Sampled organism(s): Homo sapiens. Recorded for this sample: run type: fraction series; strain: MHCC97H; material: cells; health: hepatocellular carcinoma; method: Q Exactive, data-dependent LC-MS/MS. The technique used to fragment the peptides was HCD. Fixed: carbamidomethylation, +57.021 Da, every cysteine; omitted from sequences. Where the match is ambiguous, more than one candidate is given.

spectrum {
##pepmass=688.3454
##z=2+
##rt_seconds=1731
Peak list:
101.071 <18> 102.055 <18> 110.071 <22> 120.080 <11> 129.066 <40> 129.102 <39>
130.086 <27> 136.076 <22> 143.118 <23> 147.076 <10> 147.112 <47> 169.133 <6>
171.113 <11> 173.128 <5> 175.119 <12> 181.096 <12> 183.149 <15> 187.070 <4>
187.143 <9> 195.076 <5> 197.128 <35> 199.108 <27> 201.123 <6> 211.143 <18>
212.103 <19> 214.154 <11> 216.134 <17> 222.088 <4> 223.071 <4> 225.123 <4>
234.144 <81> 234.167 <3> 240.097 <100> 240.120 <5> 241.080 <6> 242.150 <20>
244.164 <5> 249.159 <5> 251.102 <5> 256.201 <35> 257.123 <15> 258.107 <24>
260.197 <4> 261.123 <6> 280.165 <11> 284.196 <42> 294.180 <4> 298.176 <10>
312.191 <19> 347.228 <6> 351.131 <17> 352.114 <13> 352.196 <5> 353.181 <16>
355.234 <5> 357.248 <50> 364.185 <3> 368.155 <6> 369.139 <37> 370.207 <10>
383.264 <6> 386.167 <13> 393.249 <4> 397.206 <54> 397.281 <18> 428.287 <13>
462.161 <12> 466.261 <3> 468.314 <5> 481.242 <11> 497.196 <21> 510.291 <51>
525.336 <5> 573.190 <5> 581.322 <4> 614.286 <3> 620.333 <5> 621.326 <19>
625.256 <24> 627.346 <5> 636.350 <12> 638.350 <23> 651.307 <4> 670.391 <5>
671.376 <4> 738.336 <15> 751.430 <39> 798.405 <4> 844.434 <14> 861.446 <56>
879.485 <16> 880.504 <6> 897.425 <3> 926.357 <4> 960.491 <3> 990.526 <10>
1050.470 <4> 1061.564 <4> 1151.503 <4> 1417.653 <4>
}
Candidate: [-17.0265]-QQEQQLQLYSK
Est. probability: 0.99
Alternative assignments: none in contention
Calculated mass: 1374.6779 Da | Taxon: Homo sapiens | Observed mass: 1374.676 Da | Order taken from the database: Q1-Q2
Ion assignments: 101.071: imm(Q), 102.055: imm(E), 129.102: y1-H2O+, 130.086: y1-NH3+, 136.076: imm(Y), 147.112: y1+, 212.103: a2+, 214.154: int. QL-CO, 216.134: y2-H2O+, 222.088: b2-H2O+, 223.071: b2-NH3+, 234.144: y2+, 240.097: b2+, 242.150: int. QL, 251.102: int. YS, 257.123: int. QQ, 258.107: int. QE, 351.131: b3-H2O+, 352.114: b3-NH3+, 355.234: int. LQL, 364.185: int. LYS, 368.155: int. QEQ-H2O, 369.139: b3+, 370.207: int. QQL, 386.167: int. QEQ, 397.206: y3+, 497.196: b4+, 510.291: y4+, 620.333: y5-H2O+, 621.326: y5-NH3+, 625.256: b5+, 638.350: y5+, 738.336: b6+, 751.430: y6+, 879.485: y7+, 990.526: y8-NH3+